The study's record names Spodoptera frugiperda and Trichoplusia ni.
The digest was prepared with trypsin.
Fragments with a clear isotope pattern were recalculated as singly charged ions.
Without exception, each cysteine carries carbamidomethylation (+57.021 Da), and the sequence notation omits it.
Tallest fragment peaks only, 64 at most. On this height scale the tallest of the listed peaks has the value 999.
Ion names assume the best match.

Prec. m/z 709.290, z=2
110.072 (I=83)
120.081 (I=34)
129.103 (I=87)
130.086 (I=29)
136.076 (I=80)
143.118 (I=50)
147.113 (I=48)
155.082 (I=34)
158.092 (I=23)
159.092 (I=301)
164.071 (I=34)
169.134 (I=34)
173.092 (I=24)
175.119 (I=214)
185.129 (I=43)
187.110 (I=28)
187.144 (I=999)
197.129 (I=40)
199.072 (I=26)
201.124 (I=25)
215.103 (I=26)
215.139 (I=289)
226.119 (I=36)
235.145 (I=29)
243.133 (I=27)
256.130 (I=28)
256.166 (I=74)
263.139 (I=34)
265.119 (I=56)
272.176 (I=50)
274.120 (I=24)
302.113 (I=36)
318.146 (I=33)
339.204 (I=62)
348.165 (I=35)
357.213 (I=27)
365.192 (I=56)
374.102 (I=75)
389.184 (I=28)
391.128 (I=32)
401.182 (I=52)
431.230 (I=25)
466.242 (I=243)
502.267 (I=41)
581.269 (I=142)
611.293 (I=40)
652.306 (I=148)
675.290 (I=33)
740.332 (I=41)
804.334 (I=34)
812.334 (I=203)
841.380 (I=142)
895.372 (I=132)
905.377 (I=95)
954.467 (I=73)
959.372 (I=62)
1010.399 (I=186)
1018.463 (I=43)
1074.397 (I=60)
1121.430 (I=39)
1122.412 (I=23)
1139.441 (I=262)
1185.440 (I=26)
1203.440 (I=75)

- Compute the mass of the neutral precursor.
  It is 1416.565 Da, since (m/z − 1.00728) × 2 gives that value.

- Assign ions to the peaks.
  187.144: a2; 159.092: immonium W; 215.139: b2; 1139.441: y9-CH4SO; 466.242: y3; 175.119: y1; 812.334: y6; 1010.399: y8-CH4SO; 652.306: y5; 581.269: y4; 895.372: y7-CH4SO; 1203.440: y9; 959.372: y7; 1074.397: y8; 365.192: y2; 197.129: b2-H2O; 348.165: y2-NH3; 318.146: y5-NH3^2; 243.133: int(LE); 1185.440: y9-H2O; 158.092: y1-NH3

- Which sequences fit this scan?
  TLEDM(ox)CADTW(kyn)R
Est. probability: 0.90
Runners-up: none in contention

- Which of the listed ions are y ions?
  y1, y2, y3, y4, y5, y6, y7, y8 and y9.

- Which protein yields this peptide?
  UDP-glucose 4-epimerase (LOC118277511, A0A9R0EYD9, Spodoptera frugiperda), residues 342 to 352; it is shared, with other genes numbering 2.